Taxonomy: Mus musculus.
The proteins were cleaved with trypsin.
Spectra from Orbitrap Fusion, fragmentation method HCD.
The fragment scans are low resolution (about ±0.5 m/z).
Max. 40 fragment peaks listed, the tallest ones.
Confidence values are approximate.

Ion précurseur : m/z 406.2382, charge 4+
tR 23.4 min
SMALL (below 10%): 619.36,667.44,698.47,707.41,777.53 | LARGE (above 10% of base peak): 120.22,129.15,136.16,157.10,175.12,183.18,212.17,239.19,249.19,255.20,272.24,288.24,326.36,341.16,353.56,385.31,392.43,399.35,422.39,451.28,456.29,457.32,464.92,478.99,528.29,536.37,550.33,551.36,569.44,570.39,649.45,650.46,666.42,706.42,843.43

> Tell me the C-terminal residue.
Arginine, written R.

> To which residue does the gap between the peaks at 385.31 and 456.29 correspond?
The separation is 70.98, consistent with alanine (A) at residue mass 71.04.

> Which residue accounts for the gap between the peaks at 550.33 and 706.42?
Gap 156.09: arginine (R), residue mass 156.10.

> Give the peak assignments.
175.12 y1, 272.24 y2, 385.31 y3, 456.29 y4, 569.44 y5, 666.42 y6, 239.19 b2, 120.22 b2++, 550.33 b5, 706.42 b6, 843.43 b7, 422.39 b7++, 478.99 b8++, 619.36 b11++, 451.28 b12+++, 157.10 y1-H2O, 255.20 y2-NH3, 649.45 y6-NH3, 457.32 y4 isotope, 570.39 y5 isotope, 650.46 y6-NH3 isotope, 667.44 y6 isotope

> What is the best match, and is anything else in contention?
HTVPDRHIPLALPR
ID confidence: near certain, 99%
Not ruled out: -

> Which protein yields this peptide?
RAS protein activator like 2 (Rasal2, E9PW37), residues 995 to 1008.

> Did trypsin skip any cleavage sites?
Yes; the enzyme missed 1, after R6.

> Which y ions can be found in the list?
y1, y2, y3, y4, y5 and y6.

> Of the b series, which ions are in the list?
b2, b5, b6, b7, b8, b11 and b12.